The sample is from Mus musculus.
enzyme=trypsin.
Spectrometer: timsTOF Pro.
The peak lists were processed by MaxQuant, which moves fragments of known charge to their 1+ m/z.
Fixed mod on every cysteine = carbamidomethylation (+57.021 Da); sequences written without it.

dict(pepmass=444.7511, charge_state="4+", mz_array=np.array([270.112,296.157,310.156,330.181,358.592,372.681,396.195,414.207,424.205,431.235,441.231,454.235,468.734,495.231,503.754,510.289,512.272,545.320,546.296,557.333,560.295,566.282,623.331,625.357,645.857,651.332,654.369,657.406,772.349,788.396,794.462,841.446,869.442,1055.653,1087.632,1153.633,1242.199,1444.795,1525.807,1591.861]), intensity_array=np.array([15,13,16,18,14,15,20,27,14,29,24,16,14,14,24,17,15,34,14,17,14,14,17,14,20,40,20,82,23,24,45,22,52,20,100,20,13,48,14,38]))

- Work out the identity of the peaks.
  414.207 is y3-NH3, 431.235 is y3, 495.231 is PPYH internal, 512.272 is AFHR internal, 560.295 is b9++, 625.357 is b5, 645.857 is y10-NH3++, 654.369 is y10++, 657.406 is y5, 794.462 is y6, 1444.795 is y11, 1591.861 is y12

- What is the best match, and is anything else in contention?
  LAFHRPPYHLLQQR
Estimated confidence: very high

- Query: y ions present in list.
  y3, y5, y6, y10, y11 and y12.

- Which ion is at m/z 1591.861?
  The ion observed at m/z 1591.861 is y12. It represents the last 12 residues (FHRPPYHLLQQR), charge 1+.